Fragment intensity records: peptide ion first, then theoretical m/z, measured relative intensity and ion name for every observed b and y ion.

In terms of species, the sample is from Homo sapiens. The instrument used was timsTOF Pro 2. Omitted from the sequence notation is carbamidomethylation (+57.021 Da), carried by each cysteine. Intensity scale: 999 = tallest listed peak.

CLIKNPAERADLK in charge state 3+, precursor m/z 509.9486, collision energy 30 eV
260.197 365 y2
274.122 225 b2
375.224 113 y3
387.206 244 b3
399.221 198 b7++
446.261 120 y4
450.251 132 y8++
507.272 412 y9++
515.301 101 b4
541.792 25 b9++
571.320 530 y10++
577.311 146 b10++
602.362 93 y5
627.862 384 y11++
629.344 280 b5
634.824 999 b11++
684.404 299 y12++
691.366 197 b12++
731.405 89 y6
797.434 95 b7
802.442 49 y7
899.495 328 y8
1013.537 171 y9
1141.632 96 y10
1153.615 49 b10

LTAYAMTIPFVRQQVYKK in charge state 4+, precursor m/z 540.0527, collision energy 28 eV
275.208 319 y2
438.271 365 y3
520.277 284 b5
524.817 238 y8++
598.351 553 y9++
646.877 999 y10++
651.317 177 b6
703.419 380 y11++
752.365 219 b7
753.943 388 y12++
819.463 250 y13++
854.982 496 y14++
865.449 131 b8
1292.747 204 y10

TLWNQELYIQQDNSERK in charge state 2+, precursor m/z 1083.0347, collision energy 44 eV
633.331 999 y5
876.417 637 y7
1004.476 439 y8
1117.560 648 y9
1161.594 549 b9

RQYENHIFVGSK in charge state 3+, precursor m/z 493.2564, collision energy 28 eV
289.140 389 b4++
390.235 437 y4
394.227 881 y7++
414.691 833 b6++
448.230 465 b3
471.233 916 b7++
537.303 444 y5
544.767 999 b8++
577.273 278 b4
594.301 874 b9++
622.812 916 b10++
650.387 881 y6
691.316 631 b5
828.375 409 b6
901.489 333 y8
941.459 395 b7